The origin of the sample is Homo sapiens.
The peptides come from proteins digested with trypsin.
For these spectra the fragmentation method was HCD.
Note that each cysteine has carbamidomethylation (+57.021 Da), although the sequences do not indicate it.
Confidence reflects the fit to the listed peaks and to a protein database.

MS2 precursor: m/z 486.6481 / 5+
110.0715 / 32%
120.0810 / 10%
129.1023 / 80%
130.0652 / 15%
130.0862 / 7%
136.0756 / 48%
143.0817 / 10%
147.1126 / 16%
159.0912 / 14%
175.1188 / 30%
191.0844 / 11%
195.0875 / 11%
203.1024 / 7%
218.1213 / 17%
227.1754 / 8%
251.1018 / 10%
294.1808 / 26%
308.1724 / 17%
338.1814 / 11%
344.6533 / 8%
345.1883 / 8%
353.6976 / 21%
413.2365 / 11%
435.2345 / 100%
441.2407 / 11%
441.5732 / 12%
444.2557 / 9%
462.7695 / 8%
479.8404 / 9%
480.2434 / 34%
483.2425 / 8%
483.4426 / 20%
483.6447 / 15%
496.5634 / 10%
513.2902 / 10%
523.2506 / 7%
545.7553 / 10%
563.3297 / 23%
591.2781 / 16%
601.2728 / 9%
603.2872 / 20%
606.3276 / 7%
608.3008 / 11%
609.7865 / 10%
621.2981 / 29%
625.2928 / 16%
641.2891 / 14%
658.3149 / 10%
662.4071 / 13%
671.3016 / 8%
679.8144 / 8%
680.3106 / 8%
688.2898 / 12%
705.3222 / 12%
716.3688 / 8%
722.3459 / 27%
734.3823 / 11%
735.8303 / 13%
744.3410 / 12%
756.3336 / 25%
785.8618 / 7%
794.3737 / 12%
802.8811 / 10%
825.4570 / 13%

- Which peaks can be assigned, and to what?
  imm H (110.0715), imm Y (136.0756), imm W (159.0912), y1 (175.1188), int(GH) (195.0875), y3++ (218.1213), y2 (338.1814), y6++ (413.2365), y3 (435.2345), y7++ (462.7695), prec-NH3^5 (483.2425), prec-NH3^5 M+1 (483.4426), prec-NH3^5 M+2 (483.6447), y8++ (513.2902), b9++ (545.7553), y4 (563.3297), b10-NH3++ (601.2728), y9++ (606.3276), b10++ (609.7865), b5-NH3 (641.2891), b5 (658.3149), b12-H2O++ (744.3410), b13-NH3++ (794.3737), b13++ (802.8811), y6 (825.4570)

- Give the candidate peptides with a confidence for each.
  {"KREEDGHTHQWTVYVKPYR": 0.99}

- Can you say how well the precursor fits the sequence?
  The calculated m/z is 486.6480, so the error is +0.2 ppm.

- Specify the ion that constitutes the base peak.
  That peak, m/z 435.2345, is y3: the last 3 residues (PYR), charge 1+.

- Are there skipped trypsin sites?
  2 left uncut: after K1 and R2.